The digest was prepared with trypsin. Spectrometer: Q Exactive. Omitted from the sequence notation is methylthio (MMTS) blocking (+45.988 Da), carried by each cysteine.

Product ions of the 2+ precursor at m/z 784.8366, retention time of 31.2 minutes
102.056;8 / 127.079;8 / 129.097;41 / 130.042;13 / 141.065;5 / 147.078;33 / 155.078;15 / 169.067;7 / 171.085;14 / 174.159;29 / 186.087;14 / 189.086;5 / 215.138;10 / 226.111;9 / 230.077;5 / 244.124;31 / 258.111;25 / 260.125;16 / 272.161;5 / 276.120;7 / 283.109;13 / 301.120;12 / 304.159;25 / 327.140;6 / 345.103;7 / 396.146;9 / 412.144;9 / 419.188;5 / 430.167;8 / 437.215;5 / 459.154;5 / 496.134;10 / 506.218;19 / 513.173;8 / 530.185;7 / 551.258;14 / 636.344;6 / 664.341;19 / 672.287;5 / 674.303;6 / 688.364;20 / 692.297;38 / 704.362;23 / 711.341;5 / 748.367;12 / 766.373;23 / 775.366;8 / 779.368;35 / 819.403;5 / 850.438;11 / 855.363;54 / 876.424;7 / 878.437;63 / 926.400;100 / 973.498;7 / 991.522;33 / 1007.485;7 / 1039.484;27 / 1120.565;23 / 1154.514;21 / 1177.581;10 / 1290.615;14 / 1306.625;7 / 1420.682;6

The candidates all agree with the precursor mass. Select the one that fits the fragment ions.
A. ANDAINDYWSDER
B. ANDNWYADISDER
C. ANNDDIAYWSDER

C, namely ANNDDIAYWSDER.

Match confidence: 0.99
Annotated peaks: Imm-E = 102.056 | b2 = 186.087 | y2 = 304.159 | internal-NDD = 345.103 | y3 = 419.188 | y4 = 506.218 | b5 = 530.185 | y5 = 692.297 | y6 = 855.363 | y7 = 926.400 | y8 = 1039.484 | y9 = 1154.514